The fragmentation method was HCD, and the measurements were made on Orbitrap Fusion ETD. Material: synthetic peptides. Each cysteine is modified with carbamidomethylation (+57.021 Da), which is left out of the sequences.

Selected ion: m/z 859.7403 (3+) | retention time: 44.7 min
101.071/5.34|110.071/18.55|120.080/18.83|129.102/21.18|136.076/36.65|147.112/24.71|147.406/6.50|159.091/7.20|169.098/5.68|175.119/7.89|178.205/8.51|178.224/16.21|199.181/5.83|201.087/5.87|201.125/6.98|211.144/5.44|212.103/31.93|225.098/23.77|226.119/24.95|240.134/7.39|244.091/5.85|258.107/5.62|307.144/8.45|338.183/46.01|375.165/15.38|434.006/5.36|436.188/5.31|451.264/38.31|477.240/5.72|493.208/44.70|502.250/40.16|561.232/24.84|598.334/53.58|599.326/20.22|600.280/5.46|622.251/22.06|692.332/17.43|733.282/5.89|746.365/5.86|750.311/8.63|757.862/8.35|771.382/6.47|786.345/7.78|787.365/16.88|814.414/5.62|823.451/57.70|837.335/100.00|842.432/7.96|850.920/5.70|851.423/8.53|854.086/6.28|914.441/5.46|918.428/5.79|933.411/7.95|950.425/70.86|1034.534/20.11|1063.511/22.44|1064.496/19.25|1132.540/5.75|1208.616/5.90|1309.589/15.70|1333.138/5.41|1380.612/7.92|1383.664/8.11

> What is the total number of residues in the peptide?
Length: 22 residues.

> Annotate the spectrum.
* 101.071 = immonium Q
* 110.071 = immonium H
* 120.080 = immonium F
* 129.102 = y_1-H2O
* 136.076 = immonium Y
* 147.112 = y_1
* 201.125 = int(IS)
* 212.103 = int(PN)
* 225.098 = b_2
* 226.119 = int(PQ)
* 258.107 = int(QE)
* 338.183 = b_3
* 375.165 = int(PNY)
* 436.188 = y_3
* 451.264 = b_4
* 493.208 = y_4
* 561.232 = int(PNYAD)
* 598.334 = b_5
* 600.280 = int(PQPNY)
* 622.251 = y_5
* 692.332 = b_12++
* 733.282 = y_6-NH3
* 750.311 = y_6
* 757.862 = b_13++
* 814.414 = b_14++
* 823.451 = b_7
* 837.335 = y_7
* 854.086 = prec-NH3+++
* 914.441 = b_16++
* 933.411 = y_8-NH3
* 950.425 = y_8
* 1034.534 = b_9
* 1063.511 = y_9
* 1309.589 = y_11
* 1380.612 = y_12
* 1383.664 = b_12

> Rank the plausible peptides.
SHLIFPQPNYADMLISQEGCEK
Match confidence: 0.99